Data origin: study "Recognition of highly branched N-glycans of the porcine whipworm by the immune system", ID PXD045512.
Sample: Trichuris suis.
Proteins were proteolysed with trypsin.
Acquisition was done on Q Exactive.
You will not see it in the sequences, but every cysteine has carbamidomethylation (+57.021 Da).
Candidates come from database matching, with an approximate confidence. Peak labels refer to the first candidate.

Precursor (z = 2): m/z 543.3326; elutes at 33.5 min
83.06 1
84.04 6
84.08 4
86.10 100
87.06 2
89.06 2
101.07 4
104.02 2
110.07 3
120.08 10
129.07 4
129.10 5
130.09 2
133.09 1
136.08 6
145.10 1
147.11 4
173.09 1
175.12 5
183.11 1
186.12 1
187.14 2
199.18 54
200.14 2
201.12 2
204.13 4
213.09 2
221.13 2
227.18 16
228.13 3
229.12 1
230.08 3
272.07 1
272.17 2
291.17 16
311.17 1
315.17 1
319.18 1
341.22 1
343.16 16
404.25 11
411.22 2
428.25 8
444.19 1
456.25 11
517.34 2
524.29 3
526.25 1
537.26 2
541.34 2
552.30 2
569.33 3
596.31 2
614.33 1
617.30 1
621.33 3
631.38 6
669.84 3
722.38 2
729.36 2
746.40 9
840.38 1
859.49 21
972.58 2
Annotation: y1 +K = 147.11, y2 +G = 204.13, y3 +S = 291.17, y4 +I = 404.25, y5 +I = 517.34, y6 +N = 631.38, y7 +D = 746.40, y8 +L = 859.49, y9 +I = 972.58, b2 +II = 227.18, b5 +LDN = 569.33, y1-H2O = 129.10, y1-NH3 = 130.09, y2-H2O = 186.12, b5-NH3 = 552.30, a2 = 199.18, a5 = 541.34, internal IS-H2O = 183.11, internal NI-CO = 200.14, internal IS = 201.12, internal NI = 228.13, internal LD = 229.12, internal DN = 230.08, internal NII = 341.22, internal LDN = 343.16, internal NIIS = 428.25, internal ILDN = 456.25, immonium K-NH3 = 84.08, immonium L/I = 86.10, immonium N = 87.06
Candidates:
- IILDNIISGK | 99%
Molecular formula: C49H88N12O15 | Theoretical neutral mass: 1084.6492 Da | Error: +1.3 ppm | Share of listed intensity explained: 79% | Bonds covered: 9 of 9 | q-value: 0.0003 | Precursor neutral mass: 1084.651 Da